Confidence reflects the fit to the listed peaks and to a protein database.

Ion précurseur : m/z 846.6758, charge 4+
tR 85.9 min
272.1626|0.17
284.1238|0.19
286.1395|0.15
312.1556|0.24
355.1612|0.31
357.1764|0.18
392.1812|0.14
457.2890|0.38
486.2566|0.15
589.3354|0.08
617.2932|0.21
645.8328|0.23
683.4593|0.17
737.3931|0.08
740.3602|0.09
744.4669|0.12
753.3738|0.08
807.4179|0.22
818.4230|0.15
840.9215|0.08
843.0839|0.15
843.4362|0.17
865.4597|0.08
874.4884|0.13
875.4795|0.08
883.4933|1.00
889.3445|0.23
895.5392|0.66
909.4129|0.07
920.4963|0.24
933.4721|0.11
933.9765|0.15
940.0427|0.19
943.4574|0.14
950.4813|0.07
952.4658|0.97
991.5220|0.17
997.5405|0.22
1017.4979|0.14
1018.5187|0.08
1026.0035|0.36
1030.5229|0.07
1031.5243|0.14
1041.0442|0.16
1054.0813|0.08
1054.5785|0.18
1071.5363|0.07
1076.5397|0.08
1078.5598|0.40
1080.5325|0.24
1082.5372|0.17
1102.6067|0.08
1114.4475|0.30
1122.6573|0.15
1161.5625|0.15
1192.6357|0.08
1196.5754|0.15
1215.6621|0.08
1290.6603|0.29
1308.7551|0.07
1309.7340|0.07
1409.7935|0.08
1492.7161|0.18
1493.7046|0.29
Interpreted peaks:
- y17 2+, 883.49
- y8, 895.54
- y4, 457.29
- int. EPQ, 355.16
- b10, 1114.45
- b3-H2O, 312.16
- b8, 889.34
- y19 2+, 997.54
- int. PQYLD, 617.29
- y18 2+, 940.04
- int. PSTA, 357.18
- y20 2+ isotope, 1054.58
- y6, 683.46
- y10, 1122.66
- int. PST, 286.14
- int. YLD, 392.18
- y17-H2O 2+, 874.49
- y20 2+, 1054.08
- y24 3+, 875.48
- y13, 1409.79
- y17 3+, 589.34
- y12, 1308.76
Potential peptides:
* ELSEEGDEPQYLDLPSTATSVNIPDLLPGRK [fairly confident]
Chemical formula: C147H235N37O54 | Theoretical neutral mass: 3382.6780 Da | Matched intensity: 42% | Protein's organism: Homo sapiens

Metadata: The sample derives from Homo sapiens. Conditions of this sample: material: lung tissue; clinical group: lung adenocarcinoma tumor; method: nanoLC-MS/MS, Q Exactive Plus, data-dependent, label-free. Peptide fragmentation: HCD.